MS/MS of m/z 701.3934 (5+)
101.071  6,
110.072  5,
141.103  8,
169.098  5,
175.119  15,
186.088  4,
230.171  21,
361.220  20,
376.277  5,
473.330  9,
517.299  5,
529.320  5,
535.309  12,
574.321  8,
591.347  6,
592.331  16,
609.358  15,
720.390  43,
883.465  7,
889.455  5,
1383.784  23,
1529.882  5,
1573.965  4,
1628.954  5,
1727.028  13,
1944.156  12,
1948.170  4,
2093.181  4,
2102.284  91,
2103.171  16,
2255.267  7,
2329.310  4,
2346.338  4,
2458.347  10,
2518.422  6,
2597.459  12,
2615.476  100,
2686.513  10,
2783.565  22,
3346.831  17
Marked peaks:
101.07: Q immonium
141.10: int. PA-28
169.10: int. PA
175.12: y1
186.09: int. GQ
230.17: intact tag
361.22: y3
517.30: b3-18
535.31: b3
574.32: b4-18
592.33: b4
720.39: b5
883.47: y9
1383.78: y23-17(2+)
1727.03: y12
2093.18: y16
2329.31: y18-17
2346.34: y18
2518.42: y20
2597.46: y21-18
2615.48: y21
2686.51: y22
2783.57: y23
Call: [+229.1629]-FGTGQPAPTAPRPPGDK[+229.1629]K[+229.1629]EPAAAPDSVR
Certainty: 90%
Elemental formula: C147[13C]12H255N40[15N]3O45
Monoisotopic mass: 3501.9301 Da
Precursor error: +0.2 ppm
Intensity explained: 63%
Backbone bonds with an ion: 12 of 27
From protein: TAF6-like RNA polymerase II p300/CBP-associated factor-associated factor 65 kDa subunit 6L (TAF6L, Q9Y6J9)
Taxon: Homo sapiens
Residues whose order the peaks leave open: F1-T3, T9-A10, P11-R12, P13-D16, K17-E19, P20-D25, S26-V27

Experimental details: Taxonomy: Homo sapiens. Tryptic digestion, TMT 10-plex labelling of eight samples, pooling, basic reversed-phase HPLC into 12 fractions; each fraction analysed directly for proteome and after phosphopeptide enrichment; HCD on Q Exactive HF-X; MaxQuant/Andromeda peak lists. Sample conditions: strain: iPSC line with NKX2-1 GFP and SFTPC tdTomato reporters; material: iPSC-derived alveolar epithelial type 2 cells; genotype: doxycycline-inducible KRAS G12D in AAVS1; extract: whole proteome; tmt mix: doxycycline vs vehicle. For digestion, trypsin was used. Mass spectrometer used: Q Exactive HF-X. Charge deconvolution was applied to those fragments whose charge was readable.